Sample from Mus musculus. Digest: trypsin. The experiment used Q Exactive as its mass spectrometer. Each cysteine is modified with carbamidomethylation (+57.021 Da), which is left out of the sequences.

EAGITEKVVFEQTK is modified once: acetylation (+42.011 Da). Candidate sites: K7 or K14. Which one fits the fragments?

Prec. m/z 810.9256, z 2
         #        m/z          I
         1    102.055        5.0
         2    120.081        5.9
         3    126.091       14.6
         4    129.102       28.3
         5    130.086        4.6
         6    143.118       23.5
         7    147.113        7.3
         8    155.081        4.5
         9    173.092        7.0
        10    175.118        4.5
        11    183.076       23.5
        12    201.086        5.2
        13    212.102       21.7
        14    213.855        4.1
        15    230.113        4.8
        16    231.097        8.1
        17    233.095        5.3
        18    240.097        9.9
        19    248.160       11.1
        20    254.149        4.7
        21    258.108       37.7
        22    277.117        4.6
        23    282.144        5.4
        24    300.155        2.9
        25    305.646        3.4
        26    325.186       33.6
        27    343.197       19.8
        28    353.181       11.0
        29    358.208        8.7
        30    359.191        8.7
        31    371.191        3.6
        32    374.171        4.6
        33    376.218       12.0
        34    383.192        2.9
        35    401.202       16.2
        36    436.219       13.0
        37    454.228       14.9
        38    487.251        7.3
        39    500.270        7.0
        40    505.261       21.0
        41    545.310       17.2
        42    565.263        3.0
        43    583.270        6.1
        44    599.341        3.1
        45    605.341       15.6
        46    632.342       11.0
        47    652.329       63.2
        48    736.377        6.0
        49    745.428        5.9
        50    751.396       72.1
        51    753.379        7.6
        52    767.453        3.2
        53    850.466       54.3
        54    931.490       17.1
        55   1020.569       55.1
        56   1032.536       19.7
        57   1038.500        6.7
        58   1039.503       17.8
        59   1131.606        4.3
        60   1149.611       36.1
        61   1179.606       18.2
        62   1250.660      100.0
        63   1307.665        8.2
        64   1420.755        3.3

Localized to K7: EAGITEK(+42.01)VVFEQTK. There is a fit between y5 at 652.329, y6 at 751.396 and y7 at 850.466 and K7, and none between y5 at 652.329, y6 at 751.396 and y7 at 850.466 and K14.

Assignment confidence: very strong
Assignments: y1 147.113; y2 248.160; y3 376.218; y4 505.261; y5 652.329; y6 751.396; y7 850.466; y8 1020.569; y9 1149.611; y10 1250.660; y12 1420.755; b2 201.086; b3 258.108; b4 371.191; y1-H2O 129.102; y1-NH3 130.086; y3-H2O 358.208; y3-NH3 359.191; y4-H2O 487.251; y9-H2O 1131.606; b2-H2O 183.076; b3-H2O 240.097; b4-H2O 353.181; b5-H2O 454.228; b6-H2O 583.270; b7-H2O 753.379; a1 102.055; a2 173.092; a3 230.113; a4 343.197; internal TE 231.097; internal FE 277.117; internal EK(+42.01)-H2O 282.144; internal EK(+42.01) 300.155; internal TEK(+42.01)-H2O 383.192; internal TEK(+42.01) 401.202; internal TEK(+42.01)V 500.270; Imm-F 120.081; Imm-K(ac)-NH3 126.091; Imm-K(ac) 143.118